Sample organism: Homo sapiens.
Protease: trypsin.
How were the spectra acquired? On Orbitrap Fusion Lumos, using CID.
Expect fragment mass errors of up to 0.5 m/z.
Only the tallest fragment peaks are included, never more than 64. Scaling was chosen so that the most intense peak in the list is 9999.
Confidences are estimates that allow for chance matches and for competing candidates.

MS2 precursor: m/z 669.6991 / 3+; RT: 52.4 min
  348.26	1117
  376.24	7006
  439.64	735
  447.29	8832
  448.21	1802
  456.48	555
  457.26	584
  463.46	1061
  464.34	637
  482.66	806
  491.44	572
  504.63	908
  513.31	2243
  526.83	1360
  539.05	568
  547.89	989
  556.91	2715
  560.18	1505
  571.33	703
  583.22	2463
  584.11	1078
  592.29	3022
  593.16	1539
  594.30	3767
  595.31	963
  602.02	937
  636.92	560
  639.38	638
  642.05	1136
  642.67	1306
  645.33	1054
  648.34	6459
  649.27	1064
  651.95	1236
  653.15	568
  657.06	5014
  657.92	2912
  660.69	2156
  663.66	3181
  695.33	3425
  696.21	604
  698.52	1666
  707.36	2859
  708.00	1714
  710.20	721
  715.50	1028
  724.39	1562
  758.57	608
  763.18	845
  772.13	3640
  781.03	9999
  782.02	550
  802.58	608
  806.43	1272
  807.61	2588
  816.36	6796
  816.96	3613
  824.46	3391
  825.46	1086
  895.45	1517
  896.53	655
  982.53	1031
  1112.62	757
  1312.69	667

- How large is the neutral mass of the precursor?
  A neutral mass of 2006.075 Da follows from (m/z − 1.00728) × 3.

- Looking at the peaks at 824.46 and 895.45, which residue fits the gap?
  A residue mass of 71.04, that of alanine (A), matches the observed gap of 70.99.

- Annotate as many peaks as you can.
  348.26 [y4++]; 376.24 [y1+]; 447.29 [y2+]; 448.21 [y2+ 13C]; 457.26 [b2+]; 513.31 [b7++]; 547.89 [b8-H2O++]; 556.91 [b8++]; 571.33 [b3+]; 592.29 [b9++]; 594.30 [y3+]; 595.31 [y3+ 13C]; 636.92 [y13+++]; 648.34 [b10-H2O++ or b10-NH3++]; 657.06 [b10++]; 663.66 [precursor-H2O+++]; 695.33 [y4+]; 696.21 [y4+ 13C]; 698.52 [b11-H2O++]; 707.36 [b11++]; 781.03 [b12++]; 806.43 [y5-H2O+]; 807.61 [b13-H2O++]; 816.36 [b13++]; 824.46 [y5+]; 825.46 [y5+ 13C]; 895.45 [y6+]; 896.53 [y6+ 13C]; 982.53 [y7+]; 1112.62 [b8+]; 1312.69 [b10+]

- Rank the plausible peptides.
  VK[+229.1629]NPEDLSAETM[+15.9949]AK[+229.1629] [99%]

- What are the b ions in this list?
  b2, b3, b7, b8, b9, b10, b11, b12 and b13.

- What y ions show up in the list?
  y1, y2, y3, y4, y5, y6, y7 and y13.